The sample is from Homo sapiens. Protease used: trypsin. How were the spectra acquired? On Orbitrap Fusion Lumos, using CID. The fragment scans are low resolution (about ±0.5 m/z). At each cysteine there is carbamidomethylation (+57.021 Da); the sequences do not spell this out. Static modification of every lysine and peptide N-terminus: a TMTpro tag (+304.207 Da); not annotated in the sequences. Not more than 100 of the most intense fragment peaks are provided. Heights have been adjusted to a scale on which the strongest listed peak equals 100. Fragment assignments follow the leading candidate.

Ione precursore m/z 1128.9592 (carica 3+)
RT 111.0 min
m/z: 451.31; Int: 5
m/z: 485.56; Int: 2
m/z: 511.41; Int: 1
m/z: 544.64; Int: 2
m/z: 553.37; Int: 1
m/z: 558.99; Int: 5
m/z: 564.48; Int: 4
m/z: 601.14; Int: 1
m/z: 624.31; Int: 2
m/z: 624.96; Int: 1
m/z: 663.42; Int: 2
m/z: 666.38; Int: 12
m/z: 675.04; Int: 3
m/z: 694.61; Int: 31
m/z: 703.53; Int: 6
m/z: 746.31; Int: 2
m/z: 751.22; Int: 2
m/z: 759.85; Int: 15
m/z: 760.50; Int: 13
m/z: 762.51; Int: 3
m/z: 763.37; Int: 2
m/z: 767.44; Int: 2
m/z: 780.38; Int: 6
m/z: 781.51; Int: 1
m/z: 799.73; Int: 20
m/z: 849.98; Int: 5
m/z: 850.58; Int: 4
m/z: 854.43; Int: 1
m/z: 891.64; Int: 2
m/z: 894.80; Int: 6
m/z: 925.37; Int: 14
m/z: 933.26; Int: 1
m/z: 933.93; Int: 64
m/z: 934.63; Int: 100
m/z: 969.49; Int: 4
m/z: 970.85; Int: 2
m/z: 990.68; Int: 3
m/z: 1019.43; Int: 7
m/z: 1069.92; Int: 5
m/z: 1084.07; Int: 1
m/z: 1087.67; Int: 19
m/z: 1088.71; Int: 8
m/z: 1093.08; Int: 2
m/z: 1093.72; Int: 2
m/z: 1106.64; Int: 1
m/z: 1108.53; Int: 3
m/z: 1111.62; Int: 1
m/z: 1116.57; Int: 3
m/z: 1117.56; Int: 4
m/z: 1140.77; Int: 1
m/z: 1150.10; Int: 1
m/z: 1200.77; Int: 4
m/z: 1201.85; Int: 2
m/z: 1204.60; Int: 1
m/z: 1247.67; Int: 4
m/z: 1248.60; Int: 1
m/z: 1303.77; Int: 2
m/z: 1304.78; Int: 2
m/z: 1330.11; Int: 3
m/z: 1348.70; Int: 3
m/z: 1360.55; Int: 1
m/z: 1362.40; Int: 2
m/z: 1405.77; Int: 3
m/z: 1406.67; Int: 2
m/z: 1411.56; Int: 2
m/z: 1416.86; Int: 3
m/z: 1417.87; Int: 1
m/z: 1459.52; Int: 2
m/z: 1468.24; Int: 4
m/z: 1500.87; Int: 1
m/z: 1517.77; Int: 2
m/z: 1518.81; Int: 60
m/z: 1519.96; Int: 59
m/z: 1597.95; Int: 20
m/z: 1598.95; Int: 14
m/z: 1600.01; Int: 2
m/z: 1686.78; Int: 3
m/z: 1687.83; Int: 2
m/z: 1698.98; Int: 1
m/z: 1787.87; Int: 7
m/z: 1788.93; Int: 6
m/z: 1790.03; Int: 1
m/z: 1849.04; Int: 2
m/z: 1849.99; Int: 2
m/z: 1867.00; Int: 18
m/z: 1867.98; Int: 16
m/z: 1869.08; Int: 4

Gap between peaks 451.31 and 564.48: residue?
The gap comes to 113.17. The residue that fits is leucine or isoleucine (L/I), residue mass 113.08.

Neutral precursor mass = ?
Computed: 3383.856 Da. Method: (m/z − 1.00728) × 3.

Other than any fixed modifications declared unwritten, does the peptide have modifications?
No, nothing to report.

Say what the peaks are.
y1 = 451.31 | y2 = 564.48 | y3 = 663.42 | b3 = 666.38 | b11++ = 759.85 | y4 = 762.51 | y4 isotope = 763.37 | b4 = 767.44 | y12++ = 799.73 | y13++ = 849.98 | y15-H2O++ or y15-NH3++ = 925.37 | y15++ or b15-H2O++ = 933.93 | b6 = 969.49 | y7 = 1087.67 | y7 isotope = 1088.71 | b18++ = 1093.08 | b7 = 1116.57 | y8 = 1200.77 | y8 isotope = 1201.85 | b9 = 1348.70 | b10 = 1405.77 | b10 isotope = 1406.67 | y24++ = 1416.86 | b11 = 1518.81 | b11 isotope = 1519.96 | y12 = 1597.95 | y12 isotope = 1598.95 | b13 = 1686.78 | b13 isotope = 1687.83 | y13 = 1698.98 | b14 = 1787.87 | b14 isotope = 1788.93 | y15 = 1867.00 | y15 isotope = 1867.98

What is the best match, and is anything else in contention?
TFITSDFMTGIPATPGNEIPVEVVLK, probability 99%

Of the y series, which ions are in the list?
y1, y2, y3, y4, y7, y8, y12, y13, y15 and y24.

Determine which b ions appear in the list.
b3, b4, b6, b7, b9, b10, b11, b13, b14 and b18.